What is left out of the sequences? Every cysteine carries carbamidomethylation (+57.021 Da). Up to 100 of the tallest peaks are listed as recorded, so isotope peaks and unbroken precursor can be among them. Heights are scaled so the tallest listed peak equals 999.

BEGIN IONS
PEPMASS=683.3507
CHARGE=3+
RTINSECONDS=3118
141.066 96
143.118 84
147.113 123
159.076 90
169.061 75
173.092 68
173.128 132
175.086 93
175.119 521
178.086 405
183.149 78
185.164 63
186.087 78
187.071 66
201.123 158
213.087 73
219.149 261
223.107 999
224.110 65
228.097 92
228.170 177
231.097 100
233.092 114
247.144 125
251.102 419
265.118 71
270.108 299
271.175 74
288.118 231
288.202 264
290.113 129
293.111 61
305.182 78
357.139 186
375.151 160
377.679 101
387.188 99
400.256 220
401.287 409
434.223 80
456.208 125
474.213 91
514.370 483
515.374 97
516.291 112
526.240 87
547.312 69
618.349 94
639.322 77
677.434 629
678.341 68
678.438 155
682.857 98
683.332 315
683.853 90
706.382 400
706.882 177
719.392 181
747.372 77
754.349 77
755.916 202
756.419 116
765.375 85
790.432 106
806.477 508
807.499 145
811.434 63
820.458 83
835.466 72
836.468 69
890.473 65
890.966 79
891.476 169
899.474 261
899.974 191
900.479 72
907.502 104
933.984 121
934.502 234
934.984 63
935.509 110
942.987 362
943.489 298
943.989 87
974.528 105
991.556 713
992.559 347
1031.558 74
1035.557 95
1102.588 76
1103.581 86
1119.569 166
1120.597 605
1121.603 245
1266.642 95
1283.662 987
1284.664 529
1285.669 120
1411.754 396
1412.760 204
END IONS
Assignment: YSGTEVKYEGQEYLIIR - confident
Modified residues: none | Monoisotopic mass: 2047.0262 Da | Share of listed intensity explained: 73% | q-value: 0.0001 | Organism: Moorella thermoacetica | Precursor neutral mass: 2047.030 Da
Assignments: 175.12 (y1+); 288.20 (y2+); 401.29 (y3+); 514.37 (y4+); 677.43 (y5+); 806.48 (y6+); 991.56 (y8+); 1120.60 (y9+); 1283.66 (y10+); 1411.75 (y11+); 706.38 (y11++); 755.92 (y12++); 899.47 (y15++); 942.99 (y16++); 251.10 (b2+); 765.38 (b7+); 271.18 (y2-NH3+); 974.53 (y8-NH3+); 1102.59 (y9-H2O+); 1103.58 (y9-NH3+); 1266.64 (y10-NH3+); 811.43 (y13-H2O++); 890.47 (y15-H2O++); 890.97 (y15-NH3++); 933.98 (y16-H2O++); 233.09 (b2-H2O+); 290.11 (b3-H2O+); 747.37 (b7-H2O+); 456.21 (b8-NH3++); 223.11 (a2+); 141.07 (int GT-H2O); 159.08 (int GT); 169.06 (int EG-H2O); 186.09 (int GQ); 187.07 (int EG); 213.09 (int TE-H2O); 228.17 (int VK); 231.10 (int TE); 265.12 (int YE-CO); 270.11 (int GTE-H2O); 288.12 (int GTE); 293.11 (int YE); 375.15 (int SGTE); 387.19 (int GTEV); 224.11 (a2+ isotope); 515.37 (y4+ isotope); 678.44 (y5+ isotope); 706.88 (y11++ isotope); 756.42 (y12++ isotope); 899.97 (y15++ isotope); 900.48 (y15++ 2nd isotope); 943.49 (y16++ isotope); 943.99 (y16++ 2nd isotope); 992.56 (y8+ isotope); 1121.60 (y9+ isotope); 1284.66 (y10+ isotope); 1285.67 (y10+ 2nd isotope); 1412.76 (y11+ isotope)

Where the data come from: Taxon: Moorella thermoacetica ATCC 39073. Recorded for this sample: strain: ATCC 39073; material: spores; treatment: sporulation at 55 °C; medium: meat liver agar; extract: total spore protein extract. The digestion used trypsin. Spectra were recorded on Exactive Plus using HCD fragmentation.